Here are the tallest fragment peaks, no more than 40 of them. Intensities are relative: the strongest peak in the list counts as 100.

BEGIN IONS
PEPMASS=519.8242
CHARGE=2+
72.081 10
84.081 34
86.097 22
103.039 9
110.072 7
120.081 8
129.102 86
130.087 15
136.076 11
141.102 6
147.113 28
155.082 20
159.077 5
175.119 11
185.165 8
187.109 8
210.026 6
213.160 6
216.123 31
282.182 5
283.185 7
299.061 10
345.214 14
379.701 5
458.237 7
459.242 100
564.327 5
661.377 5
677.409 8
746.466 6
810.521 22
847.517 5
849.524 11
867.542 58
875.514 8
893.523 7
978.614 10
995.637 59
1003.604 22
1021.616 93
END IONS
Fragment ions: 129.10 y1-H2O, 867.54 y8, 84.08 immonium K-NH3, 147.11 y1, 86.10 immonium L/I, 810.52 y7, 130.09 y1-NH3, 345.21 y3, 849.52 y8-H2O, 72.08 immonium V, 677.41 b6-NH3, 875.51 b8-NH3, 564.33 b5-NH3
Suggested sequence: [+43.0058]-KGPVRLPTK [85%] or K[+43.0058]GPVRLPTK [5%]
Positional isomers that this scan does not fully resolve.
Mods: carbamylation on the N-terminus; Molecular formula: C46H83N15O12; Share of listed intensity explained: 40%; Backbone bonds with an ion: 4 of 8

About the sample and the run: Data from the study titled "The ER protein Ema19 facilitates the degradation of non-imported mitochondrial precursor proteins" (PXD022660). Species listed for the study: Chlamydomonas reinhardtii and Saccharomyces cerevisiae. The study asks how the ER membrane protein Ema19 affects the fate of mitochondrial precursor proteins that fail to be imported in yeast. Sample conditions: material: cell lysate; medium: full medium with 2% glucose; extract: GFP-Trap co-immunoprecipitation, on-bead tryptic digest. Digestion enzyme: trypsin. MS used: Q Exactive HF. Fragment m/z values are singly charged equivalents where a charge could be assigned, and as recorded otherwise.